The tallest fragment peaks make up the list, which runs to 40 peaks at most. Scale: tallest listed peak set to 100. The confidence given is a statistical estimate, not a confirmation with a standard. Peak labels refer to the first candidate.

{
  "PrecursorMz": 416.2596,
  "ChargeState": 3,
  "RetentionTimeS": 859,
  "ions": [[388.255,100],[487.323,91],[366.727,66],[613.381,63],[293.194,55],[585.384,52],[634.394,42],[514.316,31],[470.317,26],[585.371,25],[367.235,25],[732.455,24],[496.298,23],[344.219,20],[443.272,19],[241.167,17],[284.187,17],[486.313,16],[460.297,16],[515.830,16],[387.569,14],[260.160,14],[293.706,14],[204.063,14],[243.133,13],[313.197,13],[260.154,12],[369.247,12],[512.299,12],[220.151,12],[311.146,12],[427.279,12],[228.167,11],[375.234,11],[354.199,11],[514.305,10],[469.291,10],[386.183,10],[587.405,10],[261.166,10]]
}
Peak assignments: 260.160 (y(2)) | 388.255 (y(3)) | 487.323 (y(4)) | 634.394 (y(5)) | 367.235 (y(6)++) | 427.279 (b(4)) | 514.305 (b(5)) | 613.381 (b(6)) | 243.133 (y(2)-NH3) | 496.298 (b(5)-H2O) | 486.313 (a(5)) | 585.384 (a(6)) | 443.272 (internal KRAS)
Candidate peptides: {"AKRASVFVKLQ": "99%"}
Elemental formula: C57H99N17O14
Error: +1.0 ppm
Matched intensity: 49%
Bonds covered: 6 of 10
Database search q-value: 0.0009
Source protein: Hsc70-interacting protein (St13, Q99L47)
Protein positions: 151-161
Organism: Mus musculus
Neutral mass: 1245.757 Da
Order not shown by the fragments: A1-A4, L10-Q11

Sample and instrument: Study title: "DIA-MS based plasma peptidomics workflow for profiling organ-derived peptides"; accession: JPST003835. The sample was obtained from Mus musculus. Experimental condition: material: kidney; extract: endogenous peptide extract. Undigested sample; no protease applied. Run on timsTOF HT.